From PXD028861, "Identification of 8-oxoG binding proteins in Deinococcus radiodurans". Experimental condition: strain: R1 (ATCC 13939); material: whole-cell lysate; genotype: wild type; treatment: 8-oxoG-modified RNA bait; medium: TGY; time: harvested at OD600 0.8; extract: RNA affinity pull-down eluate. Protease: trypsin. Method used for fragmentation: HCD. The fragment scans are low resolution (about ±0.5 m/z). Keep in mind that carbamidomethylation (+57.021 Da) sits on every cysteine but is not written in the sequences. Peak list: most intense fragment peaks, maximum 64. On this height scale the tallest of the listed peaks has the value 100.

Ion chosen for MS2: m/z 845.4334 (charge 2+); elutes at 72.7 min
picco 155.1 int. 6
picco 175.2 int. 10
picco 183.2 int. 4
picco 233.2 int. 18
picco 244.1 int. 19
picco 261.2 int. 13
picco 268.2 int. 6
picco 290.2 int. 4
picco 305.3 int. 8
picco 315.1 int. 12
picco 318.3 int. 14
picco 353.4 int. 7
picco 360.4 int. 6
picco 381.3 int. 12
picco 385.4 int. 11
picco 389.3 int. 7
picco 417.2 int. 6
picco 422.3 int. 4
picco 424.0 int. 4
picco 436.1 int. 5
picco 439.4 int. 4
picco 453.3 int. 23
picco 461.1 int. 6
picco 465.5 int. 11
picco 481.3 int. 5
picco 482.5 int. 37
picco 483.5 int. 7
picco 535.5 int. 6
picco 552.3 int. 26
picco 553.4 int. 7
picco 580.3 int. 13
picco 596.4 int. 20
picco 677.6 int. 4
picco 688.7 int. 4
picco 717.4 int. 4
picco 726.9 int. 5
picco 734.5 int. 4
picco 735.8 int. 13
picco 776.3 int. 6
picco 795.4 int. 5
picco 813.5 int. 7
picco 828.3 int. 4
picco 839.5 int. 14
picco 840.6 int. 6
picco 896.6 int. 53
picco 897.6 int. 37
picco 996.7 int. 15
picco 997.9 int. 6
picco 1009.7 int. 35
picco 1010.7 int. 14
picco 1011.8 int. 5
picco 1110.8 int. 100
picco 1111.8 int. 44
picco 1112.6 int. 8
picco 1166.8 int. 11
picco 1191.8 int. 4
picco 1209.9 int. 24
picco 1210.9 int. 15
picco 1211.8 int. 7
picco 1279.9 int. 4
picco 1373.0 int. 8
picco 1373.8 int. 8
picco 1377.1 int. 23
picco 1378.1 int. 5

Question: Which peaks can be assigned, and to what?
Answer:
y1 +R: 175.2
y3 +PL: 385.4
y4 +P: 482.5
y5 +N: 596.4
y7 +NE: 839.5
y8 +G: 896.6
y9 +L: 1009.7
y10 +T: 1110.8
y11 +V: 1209.9
y12 +Y: 1373.0
y13^2 +P: 735.8
b3 +YGP: 318.3
b4 +Y: 481.3
b5 +V: 580.3
y4-NH3: 465.5
a3: 290.2
a4: 453.3
a5: 552.3
y4 13C: 483.5
y7 13C: 840.6
y8 13C: 897.6
y9 13C: 1010.7
y10 13C: 1111.8
y11 13C: 1210.9
y12 13C: 1373.8

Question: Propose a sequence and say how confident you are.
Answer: YGPYVTLGNENPPLR
Match confidence: very high, 99%
Next best: nothing close

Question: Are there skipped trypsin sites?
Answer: No.

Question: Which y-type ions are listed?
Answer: y1, y3, y4, y5, y7, y8, y9, y10, y11, y12 and y13.